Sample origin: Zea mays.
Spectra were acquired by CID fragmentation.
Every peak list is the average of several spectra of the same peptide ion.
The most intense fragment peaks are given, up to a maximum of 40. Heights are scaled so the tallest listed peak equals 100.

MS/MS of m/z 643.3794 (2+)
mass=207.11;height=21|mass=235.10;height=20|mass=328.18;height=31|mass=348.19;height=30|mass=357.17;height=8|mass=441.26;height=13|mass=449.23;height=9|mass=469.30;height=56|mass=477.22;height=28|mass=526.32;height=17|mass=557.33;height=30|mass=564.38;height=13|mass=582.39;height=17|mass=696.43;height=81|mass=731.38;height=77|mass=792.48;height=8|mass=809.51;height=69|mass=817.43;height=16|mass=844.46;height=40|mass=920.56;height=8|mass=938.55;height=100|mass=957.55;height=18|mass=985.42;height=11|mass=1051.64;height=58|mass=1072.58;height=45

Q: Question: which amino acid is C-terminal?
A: That is lysine (K).

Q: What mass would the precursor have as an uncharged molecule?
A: 1284.744 Da. Working: subtract the proton mass 1.00728 from the m/z, then multiply by 2.

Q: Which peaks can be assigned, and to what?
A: y4 at 469.30, y5 +L at 582.39, y6 +N at 696.43, y7 +L at 809.51, y8 +E at 938.55, y9 +L at 1051.64, y9^2+ at 526.32, b2 +SF at 235.10, b3 +L at 348.19, b4 +E at 477.22, b7 +LNL at 817.43, y7-NH3 at 792.48, a2 at 207.11, a4 at 449.23, internal ELN at 357.17

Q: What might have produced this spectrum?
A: SFLELNLPKPK (secure)

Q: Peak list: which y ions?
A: y4, y5, y6, y7, y8 and y9.

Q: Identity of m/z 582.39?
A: At m/z 582.39: y5, corresponding to the last 5 residues (LPKPK), charge 1+.